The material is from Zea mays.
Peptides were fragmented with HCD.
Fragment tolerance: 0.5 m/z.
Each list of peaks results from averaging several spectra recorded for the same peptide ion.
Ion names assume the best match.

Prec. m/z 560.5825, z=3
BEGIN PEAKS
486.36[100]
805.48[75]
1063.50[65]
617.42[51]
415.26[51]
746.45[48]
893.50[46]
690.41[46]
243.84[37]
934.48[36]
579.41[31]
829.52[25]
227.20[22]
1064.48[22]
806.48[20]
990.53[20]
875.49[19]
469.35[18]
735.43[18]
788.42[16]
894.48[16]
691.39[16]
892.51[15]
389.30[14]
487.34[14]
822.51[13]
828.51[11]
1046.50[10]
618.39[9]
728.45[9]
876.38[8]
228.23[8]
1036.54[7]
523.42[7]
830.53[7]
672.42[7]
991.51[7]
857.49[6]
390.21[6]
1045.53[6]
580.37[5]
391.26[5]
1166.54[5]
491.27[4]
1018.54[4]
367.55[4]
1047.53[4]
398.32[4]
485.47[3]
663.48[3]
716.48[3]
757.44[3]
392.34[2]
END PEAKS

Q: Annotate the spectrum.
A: 389.30 = y3; 486.36 = y4; 243.84 = y4^2+; 617.42 = y5; 746.45 = y6; 875.49 = y7; 990.53 = y8; 415.26 = b3; 690.41 = b5; 805.48 = b6; 934.48 = b7; 1063.50 = b8; 469.35 = y4-NH3; 728.45 = y6-H2O; 857.49 = y7-H2O; 398.32 = b3-NH3; 672.42 = b5-H2O; 788.42 = b6-NH3; 1045.53 = b8-H2O; 1046.50 = b8-NH3; 523.42 = b8-H2O^2+; 487.34 = y4 iso1; 618.39 = y5 iso1; 691.39 = b5 iso1; 806.48 = b6 iso1; 876.38 = y7 iso1; 991.51 = y8 iso1; 1047.53 = b8-NH3 iso1; 1064.48 = b8 iso1

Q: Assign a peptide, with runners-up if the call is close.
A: REEFQDEEMPDVR
Posterior probability: 0.99
Could also be: -